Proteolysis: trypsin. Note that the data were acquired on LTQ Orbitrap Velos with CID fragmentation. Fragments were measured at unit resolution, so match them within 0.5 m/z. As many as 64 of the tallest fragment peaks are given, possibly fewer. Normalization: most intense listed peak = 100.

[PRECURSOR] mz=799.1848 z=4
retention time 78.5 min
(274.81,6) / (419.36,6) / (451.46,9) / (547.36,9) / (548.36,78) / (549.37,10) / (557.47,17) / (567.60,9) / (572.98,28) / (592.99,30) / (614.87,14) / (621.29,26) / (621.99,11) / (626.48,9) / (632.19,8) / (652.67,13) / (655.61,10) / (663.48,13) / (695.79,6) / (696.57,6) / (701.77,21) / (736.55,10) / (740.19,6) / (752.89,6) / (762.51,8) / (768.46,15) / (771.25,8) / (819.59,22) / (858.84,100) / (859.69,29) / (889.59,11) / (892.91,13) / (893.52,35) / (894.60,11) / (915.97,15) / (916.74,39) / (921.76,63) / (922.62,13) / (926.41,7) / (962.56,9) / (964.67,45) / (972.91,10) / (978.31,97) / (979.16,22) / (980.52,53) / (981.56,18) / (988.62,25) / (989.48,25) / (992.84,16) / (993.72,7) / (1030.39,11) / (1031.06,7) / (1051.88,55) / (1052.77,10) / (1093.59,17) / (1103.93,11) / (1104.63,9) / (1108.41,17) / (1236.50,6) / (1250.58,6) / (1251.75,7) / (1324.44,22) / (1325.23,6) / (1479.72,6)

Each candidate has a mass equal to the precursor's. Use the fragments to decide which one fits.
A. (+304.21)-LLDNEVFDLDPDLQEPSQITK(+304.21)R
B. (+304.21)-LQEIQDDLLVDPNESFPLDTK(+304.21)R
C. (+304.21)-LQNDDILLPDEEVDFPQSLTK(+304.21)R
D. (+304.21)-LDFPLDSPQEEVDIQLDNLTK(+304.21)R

A
The b and y ion matches total 16 for A, 4 for B, 6 for C and 6 for D.

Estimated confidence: firm
Peak assignments:
858.84: y12^2
893.52: b13-18^2
572.98: y12^3
988.62: b6
915.97: y13^2
1103.93: y16^2
1030.39: y15^2
889.59: b5
972.91: y14^2
567.60: y7^2
632.19: y8^2
926.41: y21^3
1031.06: b15^2
740.19: b10^2
695.79: y9^2
1250.58: b8
752.89: y10^2